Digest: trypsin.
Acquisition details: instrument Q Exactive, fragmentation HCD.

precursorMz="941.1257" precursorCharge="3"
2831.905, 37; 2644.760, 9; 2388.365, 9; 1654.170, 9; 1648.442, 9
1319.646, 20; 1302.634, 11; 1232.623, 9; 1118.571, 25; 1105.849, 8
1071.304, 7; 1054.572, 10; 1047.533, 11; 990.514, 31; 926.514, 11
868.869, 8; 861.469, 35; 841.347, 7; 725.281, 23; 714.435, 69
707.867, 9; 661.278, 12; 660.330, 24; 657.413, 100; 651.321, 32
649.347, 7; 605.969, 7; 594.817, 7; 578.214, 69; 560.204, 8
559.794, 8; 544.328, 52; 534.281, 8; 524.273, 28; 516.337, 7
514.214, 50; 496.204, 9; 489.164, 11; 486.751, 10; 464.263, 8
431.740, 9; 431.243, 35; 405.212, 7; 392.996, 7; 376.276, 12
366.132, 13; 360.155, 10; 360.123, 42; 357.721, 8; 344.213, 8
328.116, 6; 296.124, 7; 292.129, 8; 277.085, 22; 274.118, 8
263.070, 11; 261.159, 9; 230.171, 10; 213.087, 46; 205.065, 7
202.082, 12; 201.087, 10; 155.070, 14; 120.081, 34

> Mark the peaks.
366.132 is y3 +M(+15.99)EA; 578.214 is y5 +PD; 725.281 is y6 +F; 344.213 is b1 +(+229.16)-N; 431.243 is b2 +S; 544.328 is b3 +L; 657.413 is b4 +L; 714.435 is b5 +G; 861.469 is b6 +M(+15.99); 990.514 is b7 +E; 1047.533 is b8 +G; 1118.571 is b9 +A; 1232.623 is b10 +N; 1319.646 is b11 +S; 201.087 is y2-H2O; 514.214 is y5-CH4SO; 560.204 is y5-H2O; 661.278 is y6-CH4SO; 926.514 is b7-CH4SO; 1054.572 is b9-CH4SO; 516.337 is a3; 202.082 is internal NS; 205.065 is internal GM(+15.99); 213.087 is internal PD; 261.159 is internal IF; 263.070 is internal DM(+15.99); 274.118 is internal FSG-H2O; 277.085 is internal M(+15.99)E; 292.129 is internal FSG; 360.123 is internal PDM(+15.99); 360.155 is internal FPD; 405.212 is internal IFSG; 489.164 is internal PDM(+15.99)E; 120.081 is imm F; 230.171 is whole tag

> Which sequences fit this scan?
(+229.16)-NSLLGM(+15.99)EGANSIFSGFLLFPDM(+15.99)EA 99%